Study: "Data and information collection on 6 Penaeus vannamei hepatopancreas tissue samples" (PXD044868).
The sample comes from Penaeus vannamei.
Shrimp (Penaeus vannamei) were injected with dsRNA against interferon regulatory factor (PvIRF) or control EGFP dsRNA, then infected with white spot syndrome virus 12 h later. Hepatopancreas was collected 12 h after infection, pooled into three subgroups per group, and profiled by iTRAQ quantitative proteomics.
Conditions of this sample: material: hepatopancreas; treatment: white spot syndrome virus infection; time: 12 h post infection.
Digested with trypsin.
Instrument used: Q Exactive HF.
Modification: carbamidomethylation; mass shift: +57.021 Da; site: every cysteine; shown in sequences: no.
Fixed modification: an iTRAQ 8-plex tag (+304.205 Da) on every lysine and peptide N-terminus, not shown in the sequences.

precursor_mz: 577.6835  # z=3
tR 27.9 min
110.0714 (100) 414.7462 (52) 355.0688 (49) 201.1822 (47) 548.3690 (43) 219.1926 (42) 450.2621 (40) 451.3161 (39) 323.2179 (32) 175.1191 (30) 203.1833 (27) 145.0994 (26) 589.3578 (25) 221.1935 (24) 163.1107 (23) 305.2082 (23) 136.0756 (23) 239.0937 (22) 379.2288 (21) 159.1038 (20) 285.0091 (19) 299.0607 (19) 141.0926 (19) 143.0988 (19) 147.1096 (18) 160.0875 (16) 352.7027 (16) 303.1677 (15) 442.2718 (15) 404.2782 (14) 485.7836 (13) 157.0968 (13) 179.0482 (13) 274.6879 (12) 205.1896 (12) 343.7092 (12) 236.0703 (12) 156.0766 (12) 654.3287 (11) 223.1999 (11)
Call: AAAAPAAAAAAAPK 0.60
What each peak is: y2²⁺ = 274.6879 | y1 = 451.3161 | y2 = 548.3690 | b4 = 589.3578